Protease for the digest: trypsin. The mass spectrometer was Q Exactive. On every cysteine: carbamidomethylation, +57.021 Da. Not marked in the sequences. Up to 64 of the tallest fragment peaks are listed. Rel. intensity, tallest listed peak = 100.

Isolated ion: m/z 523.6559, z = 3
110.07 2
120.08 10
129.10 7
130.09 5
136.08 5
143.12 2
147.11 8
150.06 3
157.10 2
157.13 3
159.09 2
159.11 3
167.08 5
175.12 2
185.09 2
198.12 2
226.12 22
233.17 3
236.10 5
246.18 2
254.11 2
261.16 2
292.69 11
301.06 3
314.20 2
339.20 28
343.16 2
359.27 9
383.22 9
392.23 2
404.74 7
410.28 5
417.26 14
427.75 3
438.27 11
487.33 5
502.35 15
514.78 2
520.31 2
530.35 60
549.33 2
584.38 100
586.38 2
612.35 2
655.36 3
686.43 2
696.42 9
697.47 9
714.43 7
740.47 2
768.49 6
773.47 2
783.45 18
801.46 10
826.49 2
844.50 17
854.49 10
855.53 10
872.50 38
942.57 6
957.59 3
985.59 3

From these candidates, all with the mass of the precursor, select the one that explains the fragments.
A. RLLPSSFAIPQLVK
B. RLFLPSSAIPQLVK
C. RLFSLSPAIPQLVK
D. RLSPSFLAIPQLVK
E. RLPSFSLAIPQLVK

B, sequence RLFLPSSAIPQLVK.

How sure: 99%
Ions assigned:
584.38 y5
530.35 b4
872.50 b8
339.20 IPQ internal
226.12 PQ internal
783.45 b7-H2O
844.50 a8
502.35 a4
417.26 b3
438.27 PQLV internal
292.69 y5++
855.53 y8
801.46 b7
120.08 Imm-F
854.49 b8-H2O
359.27 y3
697.47 y6
696.42 b6-H2O
147.11 y1
714.43 b6
129.10 y1-H2O
942.57 y9
768.49 y7
130.09 y1-NH3
487.33 y4
167.08 PS-H2O internal
427.75 b8-H2O++
233.17 LF-CO internal
985.59 b9
957.59 a9
392.23 b7-H2O++
185.09 PS internal
246.18 y2
686.43 a6
520.31 y10++
261.16 LF internal
314.20 b5++
157.10 PS-CO internal
343.16 PSSA internal
198.12 PQ-CO internal
773.47 a7